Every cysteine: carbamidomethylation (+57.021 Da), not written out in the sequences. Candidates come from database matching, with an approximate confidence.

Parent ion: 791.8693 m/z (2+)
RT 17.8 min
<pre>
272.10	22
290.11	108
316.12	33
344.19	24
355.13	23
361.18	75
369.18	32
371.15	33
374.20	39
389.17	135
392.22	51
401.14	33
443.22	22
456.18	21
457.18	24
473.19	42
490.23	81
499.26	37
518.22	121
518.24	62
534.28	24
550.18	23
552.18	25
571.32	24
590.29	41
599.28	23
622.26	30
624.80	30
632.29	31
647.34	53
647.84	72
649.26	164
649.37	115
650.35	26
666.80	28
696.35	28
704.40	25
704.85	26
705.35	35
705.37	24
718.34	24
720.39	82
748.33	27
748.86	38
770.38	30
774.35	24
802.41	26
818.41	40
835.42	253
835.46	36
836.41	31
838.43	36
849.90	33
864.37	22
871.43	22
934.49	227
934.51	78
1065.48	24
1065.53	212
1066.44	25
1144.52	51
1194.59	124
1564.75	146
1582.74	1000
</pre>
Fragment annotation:
392.22  y4
720.39  y7 +AEK
835.42  y8 +D
934.49  y9 +V
1065.53  y10 +M
1194.59  y11 +E
389.17  b4
518.22  b5 +E
748.33  b7 +MV
374.20  y4-H2O
361.18  a4
1582.74  p
316.12  int DAE
Top candidate: SSDVEMVDAEKSSAK
Estimated probability: 90%
Mods: none
Formula: C63H107N17O28S
Precursor mass error: +3.0 ppm
Cleavages seen: 6 of 14
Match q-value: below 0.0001
Precursor neutral mass: 1581.724 Da

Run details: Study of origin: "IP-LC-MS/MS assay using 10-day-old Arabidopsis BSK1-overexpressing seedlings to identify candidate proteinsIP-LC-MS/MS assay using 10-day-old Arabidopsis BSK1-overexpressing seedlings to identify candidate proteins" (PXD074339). The sample was taken from Arabidopsis thaliana. The study seeks proteins that interact with the kinase BSK1 in Arabidopsis. Conditions of this sample: material: seedlings; time: 10 days; extract: anti-GFP immunoprecipitation. Digestion of the proteins employed trypsin. Which instrument and fragmentation? timsTOF Pro and CID.